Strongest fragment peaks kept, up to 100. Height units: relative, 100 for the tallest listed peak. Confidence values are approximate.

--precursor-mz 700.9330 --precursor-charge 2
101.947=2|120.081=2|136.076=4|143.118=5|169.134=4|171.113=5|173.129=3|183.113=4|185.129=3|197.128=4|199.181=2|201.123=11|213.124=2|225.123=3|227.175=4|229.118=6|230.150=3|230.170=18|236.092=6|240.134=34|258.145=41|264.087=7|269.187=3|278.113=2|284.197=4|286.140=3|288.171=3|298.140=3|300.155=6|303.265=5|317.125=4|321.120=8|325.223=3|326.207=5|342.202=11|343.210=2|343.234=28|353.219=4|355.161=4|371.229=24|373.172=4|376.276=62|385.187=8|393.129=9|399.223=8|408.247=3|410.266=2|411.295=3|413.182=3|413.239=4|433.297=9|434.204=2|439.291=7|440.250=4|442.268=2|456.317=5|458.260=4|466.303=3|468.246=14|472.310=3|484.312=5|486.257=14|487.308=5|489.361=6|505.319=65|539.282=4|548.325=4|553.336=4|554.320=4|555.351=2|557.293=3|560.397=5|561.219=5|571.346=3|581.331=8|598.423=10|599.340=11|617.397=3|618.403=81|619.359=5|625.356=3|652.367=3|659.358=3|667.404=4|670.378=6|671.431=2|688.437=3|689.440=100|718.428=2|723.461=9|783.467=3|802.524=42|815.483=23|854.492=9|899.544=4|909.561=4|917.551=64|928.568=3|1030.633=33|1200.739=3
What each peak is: 376.28 -> y1, 505.32 -> y2, 618.40 -> y3, 689.44 -> y4, 802.52 -> y5, 917.55 -> y6, 1030.63 -> y7, 1200.74 -> y9, 201.12 -> b2, 258.15 -> b3, 371.23 -> b4, 484.31 -> b5, 599.34 -> b6, 783.47 -> b8, 487.31 -> y2-H2O, 671.43 -> y4-H2O, 899.54 -> y6-H2O, 183.11 -> b2-H2O, 240.13 -> b3-H2O, 353.22 -> b4-H2O, 466.30 -> b5-H2O, 581.33 -> b6-H2O, 173.13 -> a2, 230.15 -> a3, 343.23 -> a4, 456.32 -> a5, 571.35 -> a6, 143.12 -> int GL-CO, 171.11 -> int GL, 185.13 -> int LA, 199.18 -> int LL-CO, 227.18 -> int LL, 229.12 -> int LD, 284.20 -> int GLL, 300.16 -> int DLA, 342.20 -> int LLD, 399.22 -> int GLLD, 413.24 -> int LDLA, 230.17 -> whole tag
Match: LSGLLDLALEK[TMT6plex]
Assignment confidence: near certain, 99%
Formula: C61[13C]4H114N13[15N]O19; Precursor mass error: +1.8 ppm; Bond coverage: 9 of 10; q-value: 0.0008; Protein match: Alpha-amylase 1 (Amy1, P00687); Residues: 177-187; Neutral mass: 1399.851 Da; Order taken from the database: L1-S2

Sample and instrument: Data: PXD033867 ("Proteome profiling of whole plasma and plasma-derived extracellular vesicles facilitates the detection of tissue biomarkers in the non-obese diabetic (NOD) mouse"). Sample organism: Mus musculus. Sample conditions: strain: NOD; fraction: HiRIEF fraction 02. Protease for the digest: trypsin. How were the spectra acquired? On Q Exactive HF, using HCD.